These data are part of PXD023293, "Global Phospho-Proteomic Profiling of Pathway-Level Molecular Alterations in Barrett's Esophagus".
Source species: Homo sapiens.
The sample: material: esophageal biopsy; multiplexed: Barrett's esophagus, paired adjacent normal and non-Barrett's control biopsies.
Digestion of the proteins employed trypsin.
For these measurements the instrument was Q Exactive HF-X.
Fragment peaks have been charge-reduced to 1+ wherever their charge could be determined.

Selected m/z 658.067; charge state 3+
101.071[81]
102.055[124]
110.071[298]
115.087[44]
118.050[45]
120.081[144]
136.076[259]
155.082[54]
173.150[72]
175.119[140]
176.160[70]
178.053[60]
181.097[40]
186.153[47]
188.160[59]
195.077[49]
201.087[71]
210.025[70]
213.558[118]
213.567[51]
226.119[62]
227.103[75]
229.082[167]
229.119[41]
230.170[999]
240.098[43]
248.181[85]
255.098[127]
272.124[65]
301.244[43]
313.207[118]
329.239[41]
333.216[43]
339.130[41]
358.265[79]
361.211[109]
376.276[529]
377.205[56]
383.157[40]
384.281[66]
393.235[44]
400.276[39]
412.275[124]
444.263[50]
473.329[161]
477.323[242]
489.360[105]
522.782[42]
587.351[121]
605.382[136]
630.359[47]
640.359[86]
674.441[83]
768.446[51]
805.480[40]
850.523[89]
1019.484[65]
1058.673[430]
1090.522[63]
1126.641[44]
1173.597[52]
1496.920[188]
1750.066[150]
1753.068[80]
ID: (tmt)-M(ox)VPLLN(deam)K(tmt)NNPK(tmt) - 75%; else (tmt)-M(ox)VPLLNK(tmt)N(deam)NPK(tmt) - 10%; else (tmt)-M(ox)VPLLNK(tmt)NN(deam)PK(tmt) - 10%
Species: Homo sapiens; Measured neutral mass: 1971.179 Da
Interpreted peaks (top candidate): y1 = 376.276; y2 = 473.329; y5 = 1058.673; y6 2+ = 587.351; y9 = 1496.920; b1 = 377.205; y1-H2O = 358.265; b2-CH4SO = 412.275; b6-CH4SO = 850.523; intact tag = 230.170